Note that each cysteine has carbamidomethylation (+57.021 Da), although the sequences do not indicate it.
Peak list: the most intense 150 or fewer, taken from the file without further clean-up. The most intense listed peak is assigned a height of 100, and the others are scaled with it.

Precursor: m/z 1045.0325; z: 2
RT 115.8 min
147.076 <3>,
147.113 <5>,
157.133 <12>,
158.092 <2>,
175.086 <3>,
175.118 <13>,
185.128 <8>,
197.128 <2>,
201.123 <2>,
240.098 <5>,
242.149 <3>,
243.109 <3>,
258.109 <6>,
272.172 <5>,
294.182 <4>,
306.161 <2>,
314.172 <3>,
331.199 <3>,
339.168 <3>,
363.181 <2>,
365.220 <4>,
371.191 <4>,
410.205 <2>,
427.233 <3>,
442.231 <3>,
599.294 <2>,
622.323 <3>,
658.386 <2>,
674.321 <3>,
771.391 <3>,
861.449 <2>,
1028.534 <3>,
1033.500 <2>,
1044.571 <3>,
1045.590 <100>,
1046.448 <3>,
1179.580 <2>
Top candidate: ALEQLNQINAEKDQEAFK (highly likely, 90%)
Monoisotopic mass: 2088.0487 Da | Mass error: +0.8 ppm | Taxon: Chlamydomonas reinhardtii | Measured neutral mass: 2088.050 Da | Specificity: one end was not made by the enzyme
Explained peaks: 147.113 (y1), 157.133 (a2), 185.128 (b2), 294.182 (y2), 314.172 (b3), 365.220 (y3), 371.191 (int(LEQ)), 427.233 (int(QINA)), 442.231 (b4), 622.323 (y5)

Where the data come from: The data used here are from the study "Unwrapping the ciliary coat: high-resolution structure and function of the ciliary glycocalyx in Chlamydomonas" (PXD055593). Source species: Chlamydomonas reinhardtii. Conditions of this sample: strain: M32; genotype: wild type; material: isolated cilia. The digesting enzyme was trypsin. The instrument was Q Exactive HF, and the fragmentation method was HCD.